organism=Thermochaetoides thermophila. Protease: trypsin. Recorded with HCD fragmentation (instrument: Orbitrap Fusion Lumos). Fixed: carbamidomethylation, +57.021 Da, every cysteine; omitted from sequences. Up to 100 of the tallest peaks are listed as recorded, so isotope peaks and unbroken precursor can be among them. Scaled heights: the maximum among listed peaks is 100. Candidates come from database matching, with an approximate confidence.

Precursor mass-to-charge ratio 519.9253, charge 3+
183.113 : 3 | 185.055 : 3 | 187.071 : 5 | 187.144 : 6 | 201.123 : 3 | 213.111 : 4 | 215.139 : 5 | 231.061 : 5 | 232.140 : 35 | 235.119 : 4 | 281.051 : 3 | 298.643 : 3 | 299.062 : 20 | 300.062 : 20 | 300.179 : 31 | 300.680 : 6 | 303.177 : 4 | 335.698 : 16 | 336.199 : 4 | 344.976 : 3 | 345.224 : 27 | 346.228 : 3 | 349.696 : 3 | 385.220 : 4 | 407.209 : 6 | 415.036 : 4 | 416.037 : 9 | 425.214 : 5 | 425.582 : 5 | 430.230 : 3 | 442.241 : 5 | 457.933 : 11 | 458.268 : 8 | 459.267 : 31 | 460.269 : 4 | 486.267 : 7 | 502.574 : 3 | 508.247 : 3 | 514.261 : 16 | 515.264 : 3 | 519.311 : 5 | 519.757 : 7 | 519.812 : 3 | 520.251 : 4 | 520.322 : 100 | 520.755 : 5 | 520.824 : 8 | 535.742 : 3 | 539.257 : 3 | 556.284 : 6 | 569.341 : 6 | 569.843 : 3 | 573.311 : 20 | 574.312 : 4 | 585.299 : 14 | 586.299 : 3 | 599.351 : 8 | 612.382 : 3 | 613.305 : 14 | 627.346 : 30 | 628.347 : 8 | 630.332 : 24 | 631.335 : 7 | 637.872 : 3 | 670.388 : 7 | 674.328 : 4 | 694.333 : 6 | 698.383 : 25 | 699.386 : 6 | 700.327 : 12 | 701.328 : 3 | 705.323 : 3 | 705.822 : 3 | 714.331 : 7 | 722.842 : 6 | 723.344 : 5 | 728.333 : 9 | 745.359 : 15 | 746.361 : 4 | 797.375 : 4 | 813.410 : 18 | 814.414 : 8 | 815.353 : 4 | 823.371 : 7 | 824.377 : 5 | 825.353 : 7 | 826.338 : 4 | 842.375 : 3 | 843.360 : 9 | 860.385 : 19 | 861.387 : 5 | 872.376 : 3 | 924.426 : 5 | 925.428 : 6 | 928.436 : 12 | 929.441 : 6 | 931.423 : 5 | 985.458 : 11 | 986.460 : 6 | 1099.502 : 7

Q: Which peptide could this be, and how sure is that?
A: LDRELADDGNNLGR (99%)

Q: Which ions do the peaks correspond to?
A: 187.071 (internal AD); 201.123 (a2); 231.061 (internal DD); 232.140 (y2); 345.224 (y3); 346.228 (y3 isotope); 349.696 (b6++); 385.220 (b3); 407.209 (b7++); 442.241 (y4-NH3); 459.267 (y4); 460.269 (y4 isotope); 486.267 (a4); 514.261 (b4); 515.264 (b4 isotope); 556.284 (y5-NH3); 573.311 (y5); 574.312 (y5 isotope); 599.351 (a5); 613.305 (y6-NH3); 627.346 (b5); 628.347 (b5 isotope); 630.332 (y6); 631.335 (y6 isotope); 670.388 (a6); 698.383 (b6); 699.386 (b6 isotope); 714.331 (y13-NH3++); 722.842 (y13++); 723.344 (y13++ isotope); 728.333 (y7-NH3); 745.359 (y7); 746.361 (y7 isotope); 813.410 (b7); 814.414 (b7 isotope); 842.375 (y8-H2O); 843.360 (y8-NH3); 860.385 (y8); 861.387 (y8 isotope); 928.436 (b8); 929.441 (b8 isotope); 931.423 (y9); 985.458 (b9); 986.460 (b9 isotope); 1099.502 (b10)

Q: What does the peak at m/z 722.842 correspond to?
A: m/z 722.842 = y13++; the last 13 residues (DRELADDGNNLGR), charge 2+.

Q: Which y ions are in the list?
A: y2, y3, y4, y5, y6, y7, y8, y9 and y13.